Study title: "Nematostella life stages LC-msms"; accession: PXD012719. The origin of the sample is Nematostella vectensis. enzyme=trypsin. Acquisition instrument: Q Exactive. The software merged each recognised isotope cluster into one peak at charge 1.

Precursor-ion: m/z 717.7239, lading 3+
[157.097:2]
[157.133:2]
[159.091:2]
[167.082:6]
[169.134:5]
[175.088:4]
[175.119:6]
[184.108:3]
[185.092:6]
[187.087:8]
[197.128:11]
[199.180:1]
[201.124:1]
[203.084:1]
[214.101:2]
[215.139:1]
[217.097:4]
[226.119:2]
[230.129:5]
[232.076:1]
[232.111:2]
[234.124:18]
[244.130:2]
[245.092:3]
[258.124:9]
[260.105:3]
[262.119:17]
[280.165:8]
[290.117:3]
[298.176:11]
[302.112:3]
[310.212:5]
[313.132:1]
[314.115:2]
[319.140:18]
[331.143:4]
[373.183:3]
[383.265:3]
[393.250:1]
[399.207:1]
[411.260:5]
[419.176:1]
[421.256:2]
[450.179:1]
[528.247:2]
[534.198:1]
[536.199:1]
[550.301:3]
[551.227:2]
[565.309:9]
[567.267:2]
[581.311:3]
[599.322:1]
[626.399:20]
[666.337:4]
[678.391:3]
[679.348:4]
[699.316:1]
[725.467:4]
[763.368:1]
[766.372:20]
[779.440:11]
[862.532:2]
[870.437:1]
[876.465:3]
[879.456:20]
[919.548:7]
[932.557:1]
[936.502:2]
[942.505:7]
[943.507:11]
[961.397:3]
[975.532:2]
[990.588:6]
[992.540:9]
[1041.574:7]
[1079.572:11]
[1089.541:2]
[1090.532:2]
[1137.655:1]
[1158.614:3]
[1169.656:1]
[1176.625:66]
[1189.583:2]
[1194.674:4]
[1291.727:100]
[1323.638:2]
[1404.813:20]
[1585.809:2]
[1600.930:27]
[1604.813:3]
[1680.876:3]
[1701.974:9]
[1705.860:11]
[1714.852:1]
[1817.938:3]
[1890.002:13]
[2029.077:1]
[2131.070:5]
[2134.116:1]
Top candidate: NFGMTPVLPGFAGHVPAGLLR
Match probability: 0.99
Theoretical neutral mass: 2150.1459 Da
Precursor mass error: +1.8 ppm
Share of listed intensity explained: 49%
Bonds covered: 14 of 20
Protein match: Alpha-N-acetylglucosaminidase (NEMVEDRAFT_v1g89359, A7RQ06)
Protein's organism: Nematostella vectensis
Observed mass: 2150.150 Da
Residues whose order the peaks leave open: N1-F2, P6-V7, P16-L20
Interpreted peaks: 169.13 internal-PV-CO | 175.12 y1 | 197.13 internal-PV | 226.12 internal-PAG | 234.12 a2 | 245.09 b2-NH3 | 262.12 b2 | 280.17 internal-TPV-H2O | 290.12 internal-GMT | 298.18 internal-TPV | 302.11 b3-NH3 | 310.21 internal-PVL | 319.14 b3 | 411.26 internal-TPVL | 450.18 b4 | 534.20 b5-NH3 | 551.23 b5 | 567.27 internal-PGFAGH | 626.40 y6 | 725.47 y7 | 862.53 y8 | 919.55 y9 | 990.59 y10 | 1137.66 y11 | 1194.67 y12 | 1291.73 y13 | 1404.81 y14 | 1600.93 y16 | 1604.81 b16-H2O | 1701.97 y17